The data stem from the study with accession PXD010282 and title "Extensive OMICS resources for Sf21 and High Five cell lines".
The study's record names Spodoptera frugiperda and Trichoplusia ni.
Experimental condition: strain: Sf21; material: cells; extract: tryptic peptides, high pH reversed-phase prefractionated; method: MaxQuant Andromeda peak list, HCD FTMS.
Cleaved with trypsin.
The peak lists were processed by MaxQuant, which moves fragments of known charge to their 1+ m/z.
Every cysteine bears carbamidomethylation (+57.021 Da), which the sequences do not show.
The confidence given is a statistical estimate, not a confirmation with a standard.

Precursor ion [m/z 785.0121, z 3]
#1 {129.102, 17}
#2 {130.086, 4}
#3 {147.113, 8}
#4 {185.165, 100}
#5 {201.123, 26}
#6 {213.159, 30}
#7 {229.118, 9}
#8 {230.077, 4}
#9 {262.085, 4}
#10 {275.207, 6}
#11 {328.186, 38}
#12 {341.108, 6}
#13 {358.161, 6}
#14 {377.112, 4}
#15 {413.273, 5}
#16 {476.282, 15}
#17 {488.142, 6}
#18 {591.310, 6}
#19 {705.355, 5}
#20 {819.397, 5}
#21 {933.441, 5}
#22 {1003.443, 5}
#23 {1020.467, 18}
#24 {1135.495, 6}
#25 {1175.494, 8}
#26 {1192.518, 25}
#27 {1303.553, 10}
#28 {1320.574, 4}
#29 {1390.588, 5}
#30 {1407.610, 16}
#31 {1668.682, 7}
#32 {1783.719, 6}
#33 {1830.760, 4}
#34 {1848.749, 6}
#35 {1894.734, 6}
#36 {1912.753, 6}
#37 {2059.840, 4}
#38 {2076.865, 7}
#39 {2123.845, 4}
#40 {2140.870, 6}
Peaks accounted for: 147.113 -> y1, 275.207 -> y2, 476.282 -> y4, 591.310 -> y5, 705.355 -> y6, 819.397 -> y7, 933.441 -> y8, 1020.467 -> y9, 1135.495 -> y10, 1192.518 -> y11, 1320.574 -> y12, 1407.610 -> y13, 1668.682 -> y15, 1783.719 -> y16, 1912.753 -> y17, 2140.870 -> y19, 213.159 -> b2, 328.186 -> b3, 129.102 -> y1-H2O, 130.086 -> y1-NH3, 1003.443 -> y9-NH3, 1175.494 -> y11-NH3, 1303.553 -> y12-NH3, 1390.588 -> y13-NH3, 1848.749 -> y17-CH4SO, 1894.734 -> y17-H2O, 2076.865 -> y19-CH4SO, 2123.845 -> y19-NH3, 185.165 -> a2, 201.123 -> DI-CO internal, 229.118 -> DI internal, 230.077 -> DN internal, 262.085 -> NM(+15.99) internal, 358.161 -> DIE internal, 377.112 -> DNM(+15.99) internal
Likeliest peptide: IVDIEDNM(+15.99)SQGDSNNNDSNKK
Posterior probability: 0.99
Not ruled out: none in contention
Modified residues: oxidation on M8; Molecular formula: C91H149N29O42S; Calculated monoisotopic mass: 2352.0136 Da; Bonds covered: 17 of 20; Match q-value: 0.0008; Observed mass: 2352.014 Da